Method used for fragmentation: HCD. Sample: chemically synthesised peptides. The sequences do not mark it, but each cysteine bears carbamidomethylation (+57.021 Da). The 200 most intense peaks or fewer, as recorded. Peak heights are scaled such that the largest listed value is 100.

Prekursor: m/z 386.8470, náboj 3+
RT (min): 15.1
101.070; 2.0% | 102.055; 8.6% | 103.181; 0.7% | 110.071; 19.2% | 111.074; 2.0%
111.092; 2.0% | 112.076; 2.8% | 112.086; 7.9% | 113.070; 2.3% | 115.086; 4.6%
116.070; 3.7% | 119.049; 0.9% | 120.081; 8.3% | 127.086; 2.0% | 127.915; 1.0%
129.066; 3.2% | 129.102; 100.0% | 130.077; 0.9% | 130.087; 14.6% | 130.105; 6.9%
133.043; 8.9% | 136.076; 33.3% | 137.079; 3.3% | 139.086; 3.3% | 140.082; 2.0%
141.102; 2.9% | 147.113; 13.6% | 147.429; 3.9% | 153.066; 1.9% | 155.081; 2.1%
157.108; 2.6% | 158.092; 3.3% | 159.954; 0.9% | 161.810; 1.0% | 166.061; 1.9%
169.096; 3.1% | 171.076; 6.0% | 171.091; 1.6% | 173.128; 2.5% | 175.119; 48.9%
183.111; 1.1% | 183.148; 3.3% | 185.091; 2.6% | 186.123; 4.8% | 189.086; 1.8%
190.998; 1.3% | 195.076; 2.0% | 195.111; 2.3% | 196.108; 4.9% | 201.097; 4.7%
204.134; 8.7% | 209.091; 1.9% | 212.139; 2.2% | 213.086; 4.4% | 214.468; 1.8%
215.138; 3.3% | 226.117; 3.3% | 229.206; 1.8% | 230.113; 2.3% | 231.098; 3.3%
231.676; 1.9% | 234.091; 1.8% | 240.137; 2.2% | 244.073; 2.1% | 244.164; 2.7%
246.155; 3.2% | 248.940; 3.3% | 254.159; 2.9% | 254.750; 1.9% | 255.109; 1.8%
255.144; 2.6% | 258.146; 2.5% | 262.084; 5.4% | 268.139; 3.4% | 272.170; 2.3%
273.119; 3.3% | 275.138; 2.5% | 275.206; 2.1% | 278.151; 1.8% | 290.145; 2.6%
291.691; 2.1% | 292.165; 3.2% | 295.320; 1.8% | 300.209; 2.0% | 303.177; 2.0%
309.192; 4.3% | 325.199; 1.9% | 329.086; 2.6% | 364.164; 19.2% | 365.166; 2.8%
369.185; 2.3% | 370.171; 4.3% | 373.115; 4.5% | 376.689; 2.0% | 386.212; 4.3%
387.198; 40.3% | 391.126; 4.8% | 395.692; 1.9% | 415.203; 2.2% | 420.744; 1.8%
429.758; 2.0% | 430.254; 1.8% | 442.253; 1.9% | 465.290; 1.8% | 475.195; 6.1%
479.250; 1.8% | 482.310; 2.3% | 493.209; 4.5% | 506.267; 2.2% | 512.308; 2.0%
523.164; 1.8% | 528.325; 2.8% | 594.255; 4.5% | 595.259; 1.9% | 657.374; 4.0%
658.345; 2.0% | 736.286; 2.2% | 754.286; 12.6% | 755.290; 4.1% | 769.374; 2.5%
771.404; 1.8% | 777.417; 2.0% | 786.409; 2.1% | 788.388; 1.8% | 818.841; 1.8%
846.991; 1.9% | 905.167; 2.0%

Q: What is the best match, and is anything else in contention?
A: LYKCTECGK - very high

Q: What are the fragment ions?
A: 147.113: y1, 204.134: y2, 364.164: y3, 493.209: y4, 594.255: y5, 754.286: y6, 129.102: y1-H2O, 130.087: y1-NH3, 186.123: y2-H2O, 475.195: y4-H2O, 373.115: int CTE-H2O, 391.126: int CTE, 102.055: imm(E), 133.043: imm(C(cam)), 136.076: imm(Y), 130.105: y1-H2O 13C, 137.079: imm(Y) 13C, 365.166: y3 13C, 595.259: y5 13C, 755.290: y6 13C

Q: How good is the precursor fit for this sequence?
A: The error is -1.5 ppm relative to the theoretical m/z of 386.8476.